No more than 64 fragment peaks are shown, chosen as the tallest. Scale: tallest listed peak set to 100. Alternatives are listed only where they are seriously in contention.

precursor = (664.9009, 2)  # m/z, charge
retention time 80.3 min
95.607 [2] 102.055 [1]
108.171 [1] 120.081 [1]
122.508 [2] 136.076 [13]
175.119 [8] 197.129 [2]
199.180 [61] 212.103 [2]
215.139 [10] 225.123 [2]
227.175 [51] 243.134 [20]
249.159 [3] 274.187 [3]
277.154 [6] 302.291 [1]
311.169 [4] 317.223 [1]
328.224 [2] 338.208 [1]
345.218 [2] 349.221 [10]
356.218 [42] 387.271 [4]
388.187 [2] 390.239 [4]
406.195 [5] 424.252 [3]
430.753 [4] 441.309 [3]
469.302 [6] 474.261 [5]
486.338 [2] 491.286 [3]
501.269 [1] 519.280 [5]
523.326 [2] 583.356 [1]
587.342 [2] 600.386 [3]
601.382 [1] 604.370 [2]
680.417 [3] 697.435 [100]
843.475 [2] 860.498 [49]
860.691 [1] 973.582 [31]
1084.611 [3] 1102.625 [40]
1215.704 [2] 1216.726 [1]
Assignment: LLELYPNVLVR
Confidence: confident, 99%
Modifications: none
Chemical formula: C63H105N15O16
Calculated monoisotopic mass: 1327.7864 Da
Precursor error: +0.7 ppm
Matched intensity: 92%
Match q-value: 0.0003
Protein: NAD(P)-binding domain-containing protein (Esi_0120_0054, D7FIH3)
Location: 601-611
Taxon: Ectocarpus siliculosus
Residues the ladder does not order: none
Fragment assignments: 102.055 is imm. E | 136.076 is imm. Y | 175.119 is y1 | 199.180 is a2 | 212.103 is int(PN) | 215.139 is int(LE-CO) | 225.123 is int(LE-H2O) | 227.175 is b2 | 243.134 is int(LE) | 249.159 is int(LY-CO) | 274.187 is y2 | 277.154 is int(LY) | 311.169 is int(PNV) | 328.224 is a3 | 338.208 is b3-H2O | 349.221 is y6²⁺ | 356.218 is b3 | 387.271 is y3 | 388.187 is int(ELY-H2O) | 406.195 is int(ELY) | 430.753 is y7²⁺ | 441.309 is a4 | 469.302 is b4 | 486.338 is y4 | 519.280 is int(LELY) | 523.326 is int(PNVLV) | 583.356 is y5-NH3 | 600.386 is y5 | 697.435 is y6 | 860.498 is y7 | 973.582 is y8 | 1084.611 is y9-H2O | 1102.625 is y9 | 1215.704 is y10

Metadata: This sample is of Ectocarpus siliculosus origin. Sample conditions: strain: Ec32; material: histones from isolated nuclei; extract: acid-extracted histones, SDS-PAGE gel band, protease digest. Protein cleavage by trypsin. Setup: Q Exactive HF-X, HCD.